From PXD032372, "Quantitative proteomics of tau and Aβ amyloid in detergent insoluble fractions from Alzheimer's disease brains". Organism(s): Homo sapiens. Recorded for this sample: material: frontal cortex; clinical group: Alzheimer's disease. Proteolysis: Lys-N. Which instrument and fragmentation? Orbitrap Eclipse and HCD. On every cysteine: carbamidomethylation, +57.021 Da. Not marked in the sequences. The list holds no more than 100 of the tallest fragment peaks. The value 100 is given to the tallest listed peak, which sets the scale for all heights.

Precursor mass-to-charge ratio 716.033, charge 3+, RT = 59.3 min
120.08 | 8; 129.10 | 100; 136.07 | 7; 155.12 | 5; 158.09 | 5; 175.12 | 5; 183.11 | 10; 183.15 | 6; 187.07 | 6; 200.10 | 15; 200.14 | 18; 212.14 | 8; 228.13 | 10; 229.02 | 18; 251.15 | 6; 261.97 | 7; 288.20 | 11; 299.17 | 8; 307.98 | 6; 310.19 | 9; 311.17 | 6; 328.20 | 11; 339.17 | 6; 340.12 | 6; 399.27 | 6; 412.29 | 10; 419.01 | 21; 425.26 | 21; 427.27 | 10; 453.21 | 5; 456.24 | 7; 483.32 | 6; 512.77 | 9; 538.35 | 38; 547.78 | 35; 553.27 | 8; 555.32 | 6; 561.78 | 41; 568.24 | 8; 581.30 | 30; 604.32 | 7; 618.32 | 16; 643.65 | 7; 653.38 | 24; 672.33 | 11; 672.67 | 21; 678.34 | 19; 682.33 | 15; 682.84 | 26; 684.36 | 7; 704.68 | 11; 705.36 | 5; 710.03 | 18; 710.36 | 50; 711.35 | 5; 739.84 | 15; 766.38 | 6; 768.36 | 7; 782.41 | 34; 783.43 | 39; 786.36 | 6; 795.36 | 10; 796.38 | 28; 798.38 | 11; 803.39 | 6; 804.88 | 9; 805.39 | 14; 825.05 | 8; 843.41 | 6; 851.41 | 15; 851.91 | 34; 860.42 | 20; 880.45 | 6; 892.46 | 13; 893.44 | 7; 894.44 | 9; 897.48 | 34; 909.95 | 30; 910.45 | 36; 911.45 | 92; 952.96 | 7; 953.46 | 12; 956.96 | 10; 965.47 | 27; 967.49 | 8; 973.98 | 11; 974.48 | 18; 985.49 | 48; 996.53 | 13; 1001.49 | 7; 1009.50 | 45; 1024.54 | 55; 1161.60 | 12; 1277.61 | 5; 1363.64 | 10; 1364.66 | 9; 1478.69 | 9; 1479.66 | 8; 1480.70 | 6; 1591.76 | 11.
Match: KAQVQLDSDHLEEDIHRL
ID confidence: 99%
Calculated mass: 2145.0814 Da | Share of listed intensity explained: 67% | Bonds covered: 15 of 17 | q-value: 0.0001 | Source protein: Neurofilament medium polypeptide (NEFM, P07197) | Measured neutral mass: 2145.077 Da
Fragment matches: y7 = 911.45, y8 = 1024.54, parent-NH3³⁺ = 710.36, b9 = 985.49, y17²⁺ = 1009.50, b10²⁺ = 561.78, b7 = 783.43, y4 = 538.35, y15²⁺ M+1 = 910.45, y14-NH3²⁺ = 851.91, y6 = 782.41, y9²⁺ = 581.30, y15²⁺ = 909.95, y13²⁺ = 796.38, y16-NH3²⁺ = 965.47, b12²⁺ = 682.84, y5 = 653.38, y3 = 425.26, y14²⁺ = 860.42, parent-H2O³⁺ = 710.03, y16²⁺ M+1 = 974.48, b2 = 200.14, b11²⁺ = 618.32, y14-H2O²⁺ = 851.41, y11²⁺ = 682.33, y12²⁺ = 739.84, int. AQ = 200.10, b14²⁺ M+1 = 805.39, y9 = 1161.60, y16²⁺ = 973.98, y13 = 1591.76, y2 = 288.20, b3 = 328.20, y11 = 1363.64, b4 = 427.27, int. QV = 228.13, b2-NH3 = 183.11, b14²⁺ = 804.88, b3-H2O = 310.19, y12 = 1478.69, b12 = 1364.66, y8²⁺ = 512.77, y7-NH3 = 894.44, b10-NH3²⁺ = 553.27, b9-H2O = 967.49, int. AQV = 299.17, y7²⁺ = 456.24, y7-H2O = 893.44, b5 = 555.32, a4 = 399.27, b3-NH3 = 311.17, int. SDH = 340.12, int. HL = 251.15, int. SDHL = 453.21